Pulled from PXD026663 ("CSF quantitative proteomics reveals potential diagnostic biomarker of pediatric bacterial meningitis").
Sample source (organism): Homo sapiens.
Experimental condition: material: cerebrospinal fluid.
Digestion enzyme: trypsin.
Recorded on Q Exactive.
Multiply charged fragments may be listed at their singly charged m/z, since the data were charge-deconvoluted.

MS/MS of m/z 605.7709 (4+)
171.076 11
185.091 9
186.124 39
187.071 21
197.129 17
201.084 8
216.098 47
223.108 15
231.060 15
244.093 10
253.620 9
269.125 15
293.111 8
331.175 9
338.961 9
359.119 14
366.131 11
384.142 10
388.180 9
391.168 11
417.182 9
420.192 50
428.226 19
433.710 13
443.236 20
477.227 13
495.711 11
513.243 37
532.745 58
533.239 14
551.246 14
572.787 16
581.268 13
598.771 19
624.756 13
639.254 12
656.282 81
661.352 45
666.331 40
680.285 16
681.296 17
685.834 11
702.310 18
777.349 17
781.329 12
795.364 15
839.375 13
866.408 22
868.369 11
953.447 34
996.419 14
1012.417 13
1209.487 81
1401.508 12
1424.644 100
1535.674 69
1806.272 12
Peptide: GKDSYETSQLDDQSAETHSH[Carbamidomethyl]K
Estimated probability: 65%
Close rivals: none found
Measured neutral mass: 2419.054 Da
Assignments:
186.124: b2
216.098: internal SQ
231.060: internal DD
244.093: internal DQ
293.111: internal YE
359.119: internal DDQ
366.131: internal DSY
388.180: b4
391.168: b7^2
428.226: y3
433.710: y7^2
477.227: y8^2
532.745: y9-NH3^2
533.239: b5-H2O
551.246: b5
598.771: y10^2
656.282: y11^2
666.331: y5
680.285: b6
777.349: y6-H2O
781.329: b7
795.364: y6
866.408: y7
868.369: b8
953.447: y8
996.419: b9
1424.644: y12
1535.674: y13-NH3